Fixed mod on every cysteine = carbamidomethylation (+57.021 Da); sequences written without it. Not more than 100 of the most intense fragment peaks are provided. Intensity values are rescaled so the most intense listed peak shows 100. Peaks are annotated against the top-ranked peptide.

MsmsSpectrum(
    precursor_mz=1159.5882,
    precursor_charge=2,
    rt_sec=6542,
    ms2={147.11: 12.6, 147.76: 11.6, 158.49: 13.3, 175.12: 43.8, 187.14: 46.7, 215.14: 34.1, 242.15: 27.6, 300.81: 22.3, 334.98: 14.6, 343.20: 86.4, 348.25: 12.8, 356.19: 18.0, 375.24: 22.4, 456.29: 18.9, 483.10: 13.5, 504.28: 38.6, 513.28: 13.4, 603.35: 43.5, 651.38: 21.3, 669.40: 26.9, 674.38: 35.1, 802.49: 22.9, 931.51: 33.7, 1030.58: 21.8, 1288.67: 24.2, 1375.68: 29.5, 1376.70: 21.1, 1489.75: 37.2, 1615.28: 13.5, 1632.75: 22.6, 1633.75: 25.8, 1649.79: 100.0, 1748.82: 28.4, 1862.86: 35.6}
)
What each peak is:
ion	m/z
y1 +R	175.12
y3 +TV	375.24
y4 +E	504.28
y5 +V	603.35
y6 +A	674.38
y7 +K	802.49
y8 +E	931.51
y9 +V	1030.58
y11 +EE	1288.67
y12 +S	1375.68
y13 +N	1489.75
y14 +C	1649.79
y15 +V	1748.82
y16 +N	1862.86
b2 +TI	215.14
b3 +Q	343.20
b4 +L	456.29
b6 +NV	669.40
y14-NH3	1632.75
b6-H2O	651.38
a2	187.14
int IQ	242.15
int QLN	356.19
y14-NH3 13C	1633.75
Leading candidate: TIQLNVCNSEEVEKAVETVR (99%)
Monoisotopic mass: 2317.1584 Da | Precursor error: +1.5 ppm | Backbone bonds with an ion: 16 of 19 | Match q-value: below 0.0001 | Taxon: Rattus norvegicus | Order not shown by the fragments: T1-I2, T18-V19

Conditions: Organism: Rattus norvegicus. Sample conditions: strain: Sprague-Dawley; material: liver; treatment: disulfiram; dose: 100 mg/kg body weight; medium: standard diet; time: 12 weeks. The digesting enzyme was trypsin. Instrument: Q Exactive; fragmentation: HCD.